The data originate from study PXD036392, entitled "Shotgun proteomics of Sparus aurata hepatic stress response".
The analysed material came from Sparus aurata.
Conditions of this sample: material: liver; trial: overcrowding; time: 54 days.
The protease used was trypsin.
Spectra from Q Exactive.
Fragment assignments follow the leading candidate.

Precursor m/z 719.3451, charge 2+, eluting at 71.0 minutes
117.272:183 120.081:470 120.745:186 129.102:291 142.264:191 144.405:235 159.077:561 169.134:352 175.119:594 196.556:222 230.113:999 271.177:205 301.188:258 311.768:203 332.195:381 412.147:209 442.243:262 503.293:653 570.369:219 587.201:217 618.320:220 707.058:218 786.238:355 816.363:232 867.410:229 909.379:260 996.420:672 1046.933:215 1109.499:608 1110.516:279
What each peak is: 159.08: b2, 175.12: y1, 230.11: b3, 503.29: y5, 618.32: y6, 996.42: y9, 1109.50: y10
Proposed peptide: TGAVLSC[Carbamidomethyl]MDGTIGR
P(correct): 0.99
Mods: carbamidomethylation on C7
Elemental formula: C57H100N18O21S2
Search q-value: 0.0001
Organism: Sparus aurata
Measured neutral mass: 1436.676 Da
Residues the ladder does not order: T1-G2, S6-M8, G10-G13